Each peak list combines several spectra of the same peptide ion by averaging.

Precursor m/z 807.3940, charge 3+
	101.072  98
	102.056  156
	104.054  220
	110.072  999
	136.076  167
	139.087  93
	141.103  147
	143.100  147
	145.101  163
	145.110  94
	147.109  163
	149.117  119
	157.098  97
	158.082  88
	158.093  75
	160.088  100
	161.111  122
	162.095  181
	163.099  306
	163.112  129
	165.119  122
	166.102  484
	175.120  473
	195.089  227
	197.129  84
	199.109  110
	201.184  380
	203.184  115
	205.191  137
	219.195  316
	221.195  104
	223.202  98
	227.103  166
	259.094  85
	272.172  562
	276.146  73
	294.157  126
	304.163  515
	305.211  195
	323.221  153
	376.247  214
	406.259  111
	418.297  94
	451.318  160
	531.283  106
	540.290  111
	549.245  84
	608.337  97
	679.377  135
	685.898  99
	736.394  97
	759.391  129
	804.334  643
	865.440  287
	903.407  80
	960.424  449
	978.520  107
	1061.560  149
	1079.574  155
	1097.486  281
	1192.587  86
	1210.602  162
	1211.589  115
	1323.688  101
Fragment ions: y1 +R 175.120, y2 +E 304.163, y7 804.334, y8 +V 903.407, y9 +G 960.424, y10 +H 1097.486, y10(2+) 549.245, b1 +(itraq8)-A 376.247, b3 +TM 608.337, b4 +A 679.377, b5 +G 736.394, b6 +E 865.440, b7 +L 978.520, b8 +T 1079.574, b9 +M 1210.602, b10 +I 1323.688, b12(2+) +HG 759.391, y1-NH3 158.093, b8-H2O 1061.560, b9-H2O 1192.587, internal GV 157.098, internal HG 195.089, internal VP 197.129, internal HGV 294.157, E immonium 102.056, M immonium 104.054, H immonium 110.072, intact tag 305.211, b9 13C 1211.589
Assignment: (itraq8)-ATMAGELTMIHGVPAGC(cam)DER - 99%
Molecular formula: C93[13C]7H166N29[15N]O33S3
Theoretical neutral mass: 2419.1601 Da
Backbone bonds with an ion: 14 of 19
Source protein: Protein AmpE (ampE, P0AE14)
Position in protein: 107-126
Stretches of unproven order: T2-M3, P14-D18

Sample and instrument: The analysed material came from Escherichia coli. Tandem mass spectra were obtained by HCD.